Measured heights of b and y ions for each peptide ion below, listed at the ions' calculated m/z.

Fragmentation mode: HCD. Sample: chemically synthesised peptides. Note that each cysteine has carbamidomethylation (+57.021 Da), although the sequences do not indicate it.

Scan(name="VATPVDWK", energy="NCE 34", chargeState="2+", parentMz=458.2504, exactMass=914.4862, mz=[333.192, 644.340, 171.113, 448.219, 322.674, 745.388, 547.287, 147.113, 816.425, 272.160, 373.198, 369.213, 274.147], relInt=[100, 75, 72, 40, 32, 25, 22, 17, 14, 9, 3, 1, 1], label=["y2", "y5", "b2", "y3", "y5(2+)", "y6", "y4", "y1", "y7", "b3", "y6(2+)", "b4", "y4(2+)"])

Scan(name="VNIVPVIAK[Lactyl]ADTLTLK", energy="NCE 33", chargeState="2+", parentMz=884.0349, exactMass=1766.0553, mz=[214.119, 1341.799, 327.203, 1032.594, 1145.678, 761.440, 961.556, 426.271, 575.376, 690.403, 1440.867, 1244.746, 671.403, 147.113, 361.245, 260.197, 474.329, 523.324, 573.342, 720.937], relInt=[100, 91, 77, 17, 15, 11, 10, 7, 6, 6, 6, 5, 5, 5, 4, 3, 2, 1, 1, 1], label=["b2", "y12", "b3", "y9", "y10", "y7", "y8", "b4", "y5", "y6", "y13", "y11", "y12(2+)", "y1", "y3", "y2", "y4", "b5", "y10(2+)", "y13(2+)"])

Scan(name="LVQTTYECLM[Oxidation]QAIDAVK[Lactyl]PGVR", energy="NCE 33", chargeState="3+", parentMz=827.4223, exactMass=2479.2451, mz=[913.510, 428.262, 1026.594, 798.483, 628.378, 727.446, 1097.631, 175.119, 213.160, 1225.690, 341.218, 442.266, 706.377, 543.314, 314.692, 1372.725, 835.420, 331.209], relInt=[100, 100, 56, 51, 47, 31, 24, 17, 14, 14, 14, 7, 6, 4, 3, 3, 3, 2], label=["y8", "y4", "y9", "y7", "y5", "y6", "y10", "y1", "b2", "y11", "b3", "b4", "b6", "b5", "y5(2+)", "y12", "b7", "y3"])

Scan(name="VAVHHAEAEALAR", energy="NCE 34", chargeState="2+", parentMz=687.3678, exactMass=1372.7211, mz=[967.496, 830.437, 552.781, 484.251, 407.240, 759.400, 175.119, 171.113, 1104.554, 630.357, 430.277, 637.834, 544.299, 308.172, 615.336, 602.315, 508.251], relInt=[100, 99, 53, 35, 23, 21, 20, 18, 17, 15, 14, 12, 12, 10, 6, 5, 4], label=["y9", "y8", "y10(2+)", "y9(2+)", "b4", "y7", "y1", "b2", "y10", "y6", "y4", "y12(2+)", "b5", "b6(2+)", "b6", "y11(2+)", "b10(2+)"])

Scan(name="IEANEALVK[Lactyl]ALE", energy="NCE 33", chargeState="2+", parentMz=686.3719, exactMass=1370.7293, mz=[261.145, 148.060, 840.446, 628.294, 243.134, 741.378, 428.214, 532.298, 314.171, 557.257, 1040.562, 520.785, 1111.599, 332.182, 631.366], relInt=[100, 92, 61, 60, 56, 38, 26, 25, 24, 17, 15, 11, 10, 10, 3], label=["y2", "y1", "b8", "b6", "b2", "b7", "b4", "y4", "b3", "b5", "b9", "b9(2+)", "b10", "y3", "y5"])